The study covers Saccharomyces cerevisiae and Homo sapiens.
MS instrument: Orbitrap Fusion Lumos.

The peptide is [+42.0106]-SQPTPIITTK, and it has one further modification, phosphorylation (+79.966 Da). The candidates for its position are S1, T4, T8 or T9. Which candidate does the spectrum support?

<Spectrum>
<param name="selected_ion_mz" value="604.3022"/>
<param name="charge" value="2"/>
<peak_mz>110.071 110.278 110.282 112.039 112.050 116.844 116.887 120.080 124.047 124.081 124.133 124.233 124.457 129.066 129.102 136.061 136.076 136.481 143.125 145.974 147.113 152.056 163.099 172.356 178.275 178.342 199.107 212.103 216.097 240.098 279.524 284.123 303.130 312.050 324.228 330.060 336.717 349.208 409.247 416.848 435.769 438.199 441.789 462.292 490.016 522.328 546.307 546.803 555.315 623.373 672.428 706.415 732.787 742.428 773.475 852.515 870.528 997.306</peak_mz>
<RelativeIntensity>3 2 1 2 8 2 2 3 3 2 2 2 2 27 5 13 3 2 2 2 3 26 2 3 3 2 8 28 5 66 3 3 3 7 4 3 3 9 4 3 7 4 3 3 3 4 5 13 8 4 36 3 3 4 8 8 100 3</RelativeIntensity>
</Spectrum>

The modification must be on S1, not on T4, to fit y8(2+) at 435.769, y7 at 773.475 and y8 at 870.528. The assignment to S1 agrees with y3 at 349.208, y6 at 672.428 and y8 at 870.528, while the assignment to T8 does not. On the basis of y3 at 349.208, y6 at 672.428 and y8 at 870.528, the site that fits is S1, not T9. Result: site S1, [+42.0106]-S[+79.9663]QPTPIITTK.

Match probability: 99%
Peak assignments:
147.113	y1 +K
349.208	y3 +TT
462.292	y4 +I
672.428	y6 +PI
336.717	y6(2+)
773.475	y7 +T
870.528	y8 +P
435.769	y8(2+)
129.102	y1-H2O
852.515	y8-H2O
240.098	b2-H3PO4
438.199	b4-H3PO4
555.315	parent-H3PO4(2+)
199.107	int PT
324.228	int PII
409.247	int PTPI
522.328	int PTPII
623.373	int PTPIIT